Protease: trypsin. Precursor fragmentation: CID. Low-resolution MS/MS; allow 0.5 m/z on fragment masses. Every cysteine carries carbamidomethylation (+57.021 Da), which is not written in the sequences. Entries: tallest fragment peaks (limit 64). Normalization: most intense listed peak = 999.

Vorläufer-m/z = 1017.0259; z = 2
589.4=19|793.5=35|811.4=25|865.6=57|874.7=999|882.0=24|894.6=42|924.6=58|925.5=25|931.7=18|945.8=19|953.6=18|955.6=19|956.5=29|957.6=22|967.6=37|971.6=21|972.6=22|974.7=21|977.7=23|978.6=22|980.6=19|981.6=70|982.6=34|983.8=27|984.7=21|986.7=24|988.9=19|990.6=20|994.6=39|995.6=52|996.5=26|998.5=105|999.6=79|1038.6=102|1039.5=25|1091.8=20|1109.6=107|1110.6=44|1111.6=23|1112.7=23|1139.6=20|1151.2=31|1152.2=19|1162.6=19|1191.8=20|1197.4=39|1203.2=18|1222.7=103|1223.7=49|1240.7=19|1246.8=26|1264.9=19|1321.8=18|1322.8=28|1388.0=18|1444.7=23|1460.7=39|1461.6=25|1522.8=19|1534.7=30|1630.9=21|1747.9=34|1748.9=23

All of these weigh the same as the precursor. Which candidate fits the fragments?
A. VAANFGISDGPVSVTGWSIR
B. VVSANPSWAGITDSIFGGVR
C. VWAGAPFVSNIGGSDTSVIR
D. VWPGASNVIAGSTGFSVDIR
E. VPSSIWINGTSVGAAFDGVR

Option D, VWPGASNVIAGSTGFSVDIR. Matched b and y ion counts: 2 for A, 3 for B, 3 for C, 19 for D and 2 for E.

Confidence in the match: very strong, 99%
Peak annotations: 589.4 = y(5)+, 811.4 = b(8)+, 874.7 = y(18)++, 894.6 = y(8)+, 924.6 = b(9)+, 925.5 = b(9)+ isotope, 977.7 = b(10)-H2O+, 981.6 = y(9)+, 982.6 = y(9)+ isotope, 995.6 = b(10)+, 996.5 = b(10)+ isotope, 1038.6 = y(10)+, 1039.5 = y(10)+ isotope, 1109.6 = y(11)+, 1110.6 = y(11)+ isotope, 1222.7 = y(12)+, 1240.7 = b(13)+, 1444.7 = b(15)+, 1630.9 = b(17)+, 1747.9 = y(18)+, 1748.9 = y(18)+ isotope